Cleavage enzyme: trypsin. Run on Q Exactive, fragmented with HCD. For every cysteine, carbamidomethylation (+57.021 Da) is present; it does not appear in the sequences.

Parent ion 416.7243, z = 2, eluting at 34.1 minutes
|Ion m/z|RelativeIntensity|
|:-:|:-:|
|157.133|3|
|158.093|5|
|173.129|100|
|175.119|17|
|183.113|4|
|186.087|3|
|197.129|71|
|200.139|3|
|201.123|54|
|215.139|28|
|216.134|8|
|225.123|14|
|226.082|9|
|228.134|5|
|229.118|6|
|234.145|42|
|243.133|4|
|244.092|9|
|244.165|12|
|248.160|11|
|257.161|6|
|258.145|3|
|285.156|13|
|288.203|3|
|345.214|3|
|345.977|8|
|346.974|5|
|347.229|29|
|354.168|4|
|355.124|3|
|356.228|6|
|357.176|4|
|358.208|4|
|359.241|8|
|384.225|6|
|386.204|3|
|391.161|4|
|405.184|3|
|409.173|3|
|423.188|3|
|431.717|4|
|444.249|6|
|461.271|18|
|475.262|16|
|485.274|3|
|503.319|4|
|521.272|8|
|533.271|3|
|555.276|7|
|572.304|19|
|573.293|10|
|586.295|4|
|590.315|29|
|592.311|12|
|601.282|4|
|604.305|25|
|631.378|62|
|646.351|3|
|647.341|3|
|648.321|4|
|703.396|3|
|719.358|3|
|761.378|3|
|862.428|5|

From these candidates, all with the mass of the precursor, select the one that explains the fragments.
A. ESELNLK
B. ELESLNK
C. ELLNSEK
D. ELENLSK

Answer: D, ELENLSK.

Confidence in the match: 98%
Fragment matches: y2 (234.145); y5 (590.315); y3 (347.229); a2 (215.139); y5-18 (572.304); y4 (461.271); b2-18 (225.123); y5-17 (573.293); y2-18 (216.134); y4-17 (444.249); b2 (243.133); internal-LEN (357.176); b3-18 (354.168); y6 (703.396)
Likely also present: TVGAGVVTK (2+, m/z 416.25): b2 (201.123); y2 (248.160); b3 (258.145); b5 (386.204); b6 (485.274); y5 (503.319); y7 (631.378)